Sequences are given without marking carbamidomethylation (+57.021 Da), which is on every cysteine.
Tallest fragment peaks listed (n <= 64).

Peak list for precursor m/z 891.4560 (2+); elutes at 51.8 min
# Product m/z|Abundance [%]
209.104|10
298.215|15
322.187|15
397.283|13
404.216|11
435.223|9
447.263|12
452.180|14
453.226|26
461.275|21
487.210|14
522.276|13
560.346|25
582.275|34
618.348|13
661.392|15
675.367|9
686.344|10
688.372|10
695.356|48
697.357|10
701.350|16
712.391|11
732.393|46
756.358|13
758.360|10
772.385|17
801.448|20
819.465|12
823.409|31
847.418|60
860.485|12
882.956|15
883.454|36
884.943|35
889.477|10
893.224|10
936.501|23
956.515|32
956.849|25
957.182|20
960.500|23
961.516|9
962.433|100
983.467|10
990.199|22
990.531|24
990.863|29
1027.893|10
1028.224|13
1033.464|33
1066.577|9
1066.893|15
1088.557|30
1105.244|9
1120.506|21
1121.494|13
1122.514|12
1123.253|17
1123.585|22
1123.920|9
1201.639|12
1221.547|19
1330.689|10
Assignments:
y3 +EQK	404.216
y5 +TI	618.348
y6 +G	675.367
y7 +G	732.393
b2 +AH	209.104
b3 +L	322.187
b4 +M	453.226
b5 +E	582.275
b6 +I	695.356
b7 +Q	823.409
b8 +L	936.501
b4-H2O	435.223
parent-NH3++	882.956
Candidate: AHLMEIQLNGGTIEQK (90%)
Mods: none
Error: -9.4 ppm
Share of listed intensity explained: 23%
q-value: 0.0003
Neutral mass: 1780.897 Da

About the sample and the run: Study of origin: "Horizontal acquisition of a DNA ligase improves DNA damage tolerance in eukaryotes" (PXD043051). Derived from Adineta vaga. Sample details: material: whole animal soluble protein extract. Digestion: trypsin. Run on timsTOF Pro.